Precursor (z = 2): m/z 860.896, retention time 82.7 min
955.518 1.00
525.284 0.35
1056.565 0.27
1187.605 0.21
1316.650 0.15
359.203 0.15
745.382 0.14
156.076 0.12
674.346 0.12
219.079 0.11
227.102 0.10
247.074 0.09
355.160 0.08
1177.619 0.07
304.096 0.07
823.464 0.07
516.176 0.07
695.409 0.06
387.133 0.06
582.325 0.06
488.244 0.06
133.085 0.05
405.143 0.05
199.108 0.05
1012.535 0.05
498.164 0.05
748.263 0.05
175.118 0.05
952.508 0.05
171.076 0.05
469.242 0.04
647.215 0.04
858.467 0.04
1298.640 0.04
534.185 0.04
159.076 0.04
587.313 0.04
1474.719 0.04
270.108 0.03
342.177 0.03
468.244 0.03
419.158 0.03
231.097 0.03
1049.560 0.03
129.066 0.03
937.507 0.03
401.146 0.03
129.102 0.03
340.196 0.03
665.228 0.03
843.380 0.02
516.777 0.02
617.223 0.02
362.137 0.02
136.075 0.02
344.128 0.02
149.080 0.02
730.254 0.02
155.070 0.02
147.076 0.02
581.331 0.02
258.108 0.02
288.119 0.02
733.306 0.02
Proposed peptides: {"DMGTEMTPIASVEPSR": 0.99}
Modified residues: none
Molecular formula: C70H117N19O27S2
Explained intensity: 69%
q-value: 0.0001
Protein: Remorin C-terminal domain-containing protein (AXG93_4332s1040, A0A176W2E2)
Residues: 611-626
Taxon: Marchantia polymorpha
Precursor neutral mass: 1719.777 Da
Residues whose order the peaks leave open: D1-M2, P14-S15
Annotated peaks: y1 (175.118); y3 (359.203); y4 (488.244); y5 (587.313); y6 (674.346); y7 (745.382); y8 (858.467); y9 (955.518); y10 (1056.565); y11 (1187.605); y12 (1316.650); y14 (1474.719); b2 (247.074); b3 (304.096); b4 (405.143); b5 (534.185); b6 (665.228); y3-NH3 (342.177); y9-H2O (937.507); y12-H2O (1298.640); b4-H2O (387.133); b5-H2O (516.176); b6-H2O (647.215); b7-H2O (748.263); a2 (219.079); internal GT (159.076); internal TP (199.108); internal EP (227.102); internal TE (231.097); internal GTE-H2O (270.108); internal GTE (288.119); internal TEM-H2O (344.128); internal TEM (362.137); internal MGTE (419.158)

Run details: Origin (species): Marchantia polymorpha. Protein cleavage by trypsin. Measured on Orbitrap Exploris 480 (HCD).